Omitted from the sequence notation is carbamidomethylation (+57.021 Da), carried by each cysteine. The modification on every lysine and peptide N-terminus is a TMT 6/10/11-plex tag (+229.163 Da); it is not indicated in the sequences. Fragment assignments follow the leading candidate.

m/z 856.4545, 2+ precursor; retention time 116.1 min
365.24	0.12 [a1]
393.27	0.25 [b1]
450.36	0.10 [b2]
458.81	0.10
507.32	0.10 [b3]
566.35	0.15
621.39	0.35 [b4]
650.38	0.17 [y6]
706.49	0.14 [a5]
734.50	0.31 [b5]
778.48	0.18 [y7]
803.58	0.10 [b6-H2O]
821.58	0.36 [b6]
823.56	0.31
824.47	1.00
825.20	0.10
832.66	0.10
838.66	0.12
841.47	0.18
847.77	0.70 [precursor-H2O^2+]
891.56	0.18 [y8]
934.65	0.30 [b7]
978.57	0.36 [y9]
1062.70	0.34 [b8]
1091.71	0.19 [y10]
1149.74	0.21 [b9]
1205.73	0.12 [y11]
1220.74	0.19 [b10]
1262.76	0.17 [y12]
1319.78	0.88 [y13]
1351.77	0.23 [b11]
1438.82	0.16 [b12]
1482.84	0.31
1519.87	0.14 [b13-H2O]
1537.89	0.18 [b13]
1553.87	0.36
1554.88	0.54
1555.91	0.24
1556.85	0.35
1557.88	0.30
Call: YGGNLSLQSAMSVR
Conf.: near certain, 99%
Modified residues: only the fixed ones | Elemental formula: C70[13C]4H123N20[15N]O23S | Calculated mass: 1710.8926 Da | Share of listed intensity explained: 61% | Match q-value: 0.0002 | Protein: DDB1- and CUL4-associated factor 5 (DCAF5, Q96JK2) | Location: 227-240

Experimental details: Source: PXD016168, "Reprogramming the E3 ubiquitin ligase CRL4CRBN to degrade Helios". Species sampled: Homo sapiens. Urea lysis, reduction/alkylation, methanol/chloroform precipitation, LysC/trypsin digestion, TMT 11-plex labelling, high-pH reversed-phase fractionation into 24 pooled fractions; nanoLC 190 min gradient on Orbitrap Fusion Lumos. Recorded for this sample: run type: fraction series; strain: Jurkat; material: cells; health: T-cell acute lymphoblastic leukemia cell line; time: 4 hours; tmt channels: vehicle (DMSO) x3, ALV1 1 µM, ALV2 1 µM; fraction: 20. Proteolysis: trypsin. MS2 spectra: CID, acquired on Orbitrap Fusion Lumos. Fragment tolerance: 0.5 m/z.